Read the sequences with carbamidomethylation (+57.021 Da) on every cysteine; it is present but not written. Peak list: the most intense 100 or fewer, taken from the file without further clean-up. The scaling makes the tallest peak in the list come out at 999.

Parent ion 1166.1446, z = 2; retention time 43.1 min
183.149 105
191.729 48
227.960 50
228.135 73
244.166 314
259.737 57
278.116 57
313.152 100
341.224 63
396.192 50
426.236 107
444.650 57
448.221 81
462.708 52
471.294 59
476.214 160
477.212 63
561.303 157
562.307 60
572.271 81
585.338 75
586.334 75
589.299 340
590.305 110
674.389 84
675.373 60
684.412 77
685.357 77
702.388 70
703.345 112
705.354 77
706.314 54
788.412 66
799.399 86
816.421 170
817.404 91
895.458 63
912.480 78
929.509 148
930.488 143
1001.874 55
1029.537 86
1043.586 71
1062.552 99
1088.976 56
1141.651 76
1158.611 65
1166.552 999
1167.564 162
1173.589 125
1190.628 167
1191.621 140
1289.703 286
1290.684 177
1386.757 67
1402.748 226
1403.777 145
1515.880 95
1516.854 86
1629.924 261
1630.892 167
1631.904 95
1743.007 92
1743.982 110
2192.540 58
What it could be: {"LPTNYINLLVQNTYVNNLPK": "99%"}
Mods: none
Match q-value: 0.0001
Residues whose order the peaks leave open: L1-N4, N12-Y14, N17-L18, P19-K20
Annotation: 244.166 y2, 471.294 y4, 585.338 y5, 684.412 y6, 1062.552 y9, 1190.628 y10, 1289.703 y11, 1402.748 y12, 1515.880 y13, 1629.924 y14, 1743.007 y15, 426.236 b4, 589.299 b5, 702.388 b6, 816.421 b7, 929.509 b8, 1141.651 b10, 930.488 y8-H2O, 1173.589 y10-NH3, 572.271 b5-NH3, 685.357 b6-NH3, 799.399 b7-NH3, 912.480 b8-NH3, 183.149 a2, 561.303 a5, 674.389 a6, 228.135 internal-IN, 278.116 internal-NY, 313.152 internal-PTN, 476.214 internal-PTNY, 703.345 internal-PTNYIN, 562.307 a5 13C, 590.305 b5 13C

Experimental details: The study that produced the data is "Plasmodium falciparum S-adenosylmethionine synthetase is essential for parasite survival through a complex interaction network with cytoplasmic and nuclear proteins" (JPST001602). Experimental condition: organism: Plasmodium falciparum; strain: NF54; extract: streptavidin pull-down of biotinylated proteins; method: nanoLC-MS/MS Orbitrap Exploris 480 DDA positive mode. The sample was digested using trypsin. Which fragmentation method? HCD.